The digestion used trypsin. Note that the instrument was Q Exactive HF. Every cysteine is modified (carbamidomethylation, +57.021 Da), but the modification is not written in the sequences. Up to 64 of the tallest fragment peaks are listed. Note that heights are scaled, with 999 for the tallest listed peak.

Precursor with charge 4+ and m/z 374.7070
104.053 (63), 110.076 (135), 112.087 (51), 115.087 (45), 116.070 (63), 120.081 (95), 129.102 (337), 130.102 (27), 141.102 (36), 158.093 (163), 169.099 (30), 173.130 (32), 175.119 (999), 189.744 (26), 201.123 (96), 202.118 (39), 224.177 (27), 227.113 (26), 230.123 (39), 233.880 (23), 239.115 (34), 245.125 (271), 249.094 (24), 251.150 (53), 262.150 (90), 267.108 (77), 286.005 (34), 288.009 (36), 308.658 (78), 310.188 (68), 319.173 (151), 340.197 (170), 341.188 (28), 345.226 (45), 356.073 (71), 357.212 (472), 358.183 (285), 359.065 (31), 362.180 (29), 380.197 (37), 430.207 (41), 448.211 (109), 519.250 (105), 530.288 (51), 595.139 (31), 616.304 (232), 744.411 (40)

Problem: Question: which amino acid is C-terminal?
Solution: Arginine, symbol R.

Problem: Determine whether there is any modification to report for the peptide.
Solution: No.

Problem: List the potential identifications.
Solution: {"MKLHELKPAEGSR": "very high, 99%"}

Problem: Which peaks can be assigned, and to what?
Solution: 175.119 = y_1; 262.150 = y_2; 319.173 = y_3; 448.211 = y_4; 519.250 = y_5; 616.304 = y_6; 308.658 = y_6^2; 744.411 = y_7; 158.093 = y_1-NH3; 245.125 = y_2-NH3; 430.207 = y_4-H2O; 345.226 = a_3; 141.102 = int PA-CO; 169.099 = int PA; 239.115 = int HE-CO; 251.150 = int LH; 267.108 = int HE; 104.053 = Imm-M; 112.087 = Imm-R-NH3

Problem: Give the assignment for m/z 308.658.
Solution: The annotation at m/z 308.658 is y_6^2, which stands for the last 6 residues (PAEGSR), charge 2+.

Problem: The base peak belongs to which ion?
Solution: The ion observed at m/z 175.119 is y_1. It represents the last residue (R), charge 1+.